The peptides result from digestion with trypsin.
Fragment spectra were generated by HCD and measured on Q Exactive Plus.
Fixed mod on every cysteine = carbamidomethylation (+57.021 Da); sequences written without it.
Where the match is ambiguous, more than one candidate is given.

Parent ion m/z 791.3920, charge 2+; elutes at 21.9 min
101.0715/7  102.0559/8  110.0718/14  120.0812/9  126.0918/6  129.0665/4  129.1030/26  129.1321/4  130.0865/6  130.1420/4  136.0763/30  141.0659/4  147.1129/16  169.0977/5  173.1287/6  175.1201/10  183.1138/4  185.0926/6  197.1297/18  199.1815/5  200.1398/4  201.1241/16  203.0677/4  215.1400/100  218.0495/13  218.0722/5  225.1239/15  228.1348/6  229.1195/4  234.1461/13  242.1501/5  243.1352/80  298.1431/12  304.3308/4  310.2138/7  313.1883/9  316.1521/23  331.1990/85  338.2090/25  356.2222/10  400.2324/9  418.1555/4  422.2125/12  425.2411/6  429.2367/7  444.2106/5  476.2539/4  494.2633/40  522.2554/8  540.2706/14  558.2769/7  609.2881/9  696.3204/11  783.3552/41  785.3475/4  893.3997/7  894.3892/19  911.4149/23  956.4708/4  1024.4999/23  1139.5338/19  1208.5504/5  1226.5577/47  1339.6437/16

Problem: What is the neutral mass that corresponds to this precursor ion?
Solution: 1580.769 Da, where the mass equals 2 times (m/z − 1.00728).

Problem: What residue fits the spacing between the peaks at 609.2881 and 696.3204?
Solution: That is a gap of 87.0323, so it matches serine (S) (residue mass 87.0320).

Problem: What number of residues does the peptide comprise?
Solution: The peptide has 14 residues.

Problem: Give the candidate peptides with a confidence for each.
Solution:
1) ELLSDLQSSDYPSK, 99%

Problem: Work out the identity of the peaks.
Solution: {"a2": 215.1400, "y3": 331.1990, "b2": 243.1352, "y11": 1226.5577, "y7": 783.3552, "y4": 494.2633, "imm Y": 136.0763, "y1-H2O": 129.1030, "b3-H2O": 338.2090, "LSD internal": 316.1521, "y8": 911.4149, "y9": 1024.4999, "y8-NH3": 894.3892, "y10": 1139.5338, "y1": 147.1129, "y12": 1339.6437, "LS internal": 201.1241, "b2-H2O": 225.1239, "b5-H2O": 540.2706, "y2": 234.1461, "LSD-H2O internal": 298.1431, "y6": 696.3204, "b3": 356.2222, "y5": 609.2881, "y3-H2O": 313.1883, "a1": 102.0559, "b5": 558.2769, "LLSD internal": 429.2367, "y8-H2O": 893.3997, "imm Q": 101.0715, "y1-NH3": 130.0865, "b4-H2O": 425.2411, "LS-CO internal": 173.1287, "PS internal": 185.0926, "LQ internal": 242.1501, "y11-H2O": 1208.5504, "SDLQ internal": 444.2106, "LS-H2O internal": 183.1138, "SD internal": 203.0677, "y4-H2O": 476.2539, "QSSD internal": 418.1555, "DL internal": 229.1195}